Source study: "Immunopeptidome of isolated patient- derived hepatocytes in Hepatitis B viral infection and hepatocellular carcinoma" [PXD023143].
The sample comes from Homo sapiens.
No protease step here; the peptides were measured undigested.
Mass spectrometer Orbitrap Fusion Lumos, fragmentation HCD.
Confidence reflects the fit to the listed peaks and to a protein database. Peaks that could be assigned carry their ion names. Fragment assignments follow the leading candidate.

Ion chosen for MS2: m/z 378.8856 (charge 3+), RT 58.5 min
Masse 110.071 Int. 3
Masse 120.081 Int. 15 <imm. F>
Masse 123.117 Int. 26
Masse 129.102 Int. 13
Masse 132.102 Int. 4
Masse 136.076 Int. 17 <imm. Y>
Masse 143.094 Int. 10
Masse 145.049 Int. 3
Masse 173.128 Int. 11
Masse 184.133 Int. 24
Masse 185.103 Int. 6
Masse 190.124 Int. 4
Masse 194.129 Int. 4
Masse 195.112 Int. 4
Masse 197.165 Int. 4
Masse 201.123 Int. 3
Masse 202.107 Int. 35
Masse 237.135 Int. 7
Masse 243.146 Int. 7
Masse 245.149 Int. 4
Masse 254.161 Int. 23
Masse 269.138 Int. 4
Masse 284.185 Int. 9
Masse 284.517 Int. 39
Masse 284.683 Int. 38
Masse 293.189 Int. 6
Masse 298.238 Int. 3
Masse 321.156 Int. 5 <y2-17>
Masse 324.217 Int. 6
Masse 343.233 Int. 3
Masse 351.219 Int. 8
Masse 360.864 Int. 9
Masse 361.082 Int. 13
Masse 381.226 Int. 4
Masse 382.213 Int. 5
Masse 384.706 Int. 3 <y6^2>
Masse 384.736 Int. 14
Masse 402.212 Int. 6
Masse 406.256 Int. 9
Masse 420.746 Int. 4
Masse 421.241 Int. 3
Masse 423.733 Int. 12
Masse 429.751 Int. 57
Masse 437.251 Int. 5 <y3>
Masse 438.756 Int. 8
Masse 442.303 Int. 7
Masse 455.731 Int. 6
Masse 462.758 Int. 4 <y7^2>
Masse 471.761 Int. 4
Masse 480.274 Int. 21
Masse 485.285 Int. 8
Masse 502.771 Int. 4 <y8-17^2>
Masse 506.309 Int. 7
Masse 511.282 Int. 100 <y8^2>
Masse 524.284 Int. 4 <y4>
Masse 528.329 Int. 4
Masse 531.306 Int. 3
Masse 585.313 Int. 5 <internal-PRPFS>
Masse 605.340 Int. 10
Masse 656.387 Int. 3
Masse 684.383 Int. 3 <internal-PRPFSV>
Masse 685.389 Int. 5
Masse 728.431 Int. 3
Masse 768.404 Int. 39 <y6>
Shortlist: {"IPRPFSVRY": "99%"}
Elemental formula: C54H83N15O12 | Monoisotopic mass: 1133.6346 Da | Precursor error: +0.4 ppm | Intensity explained: 27% | Cleavages seen: 5 of 8 | Source protein: Phenylalanine-4-hydroxylase (PAH, P00439) | Taxon: Homo sapiens | Precursor neutral mass: 1133.635 Da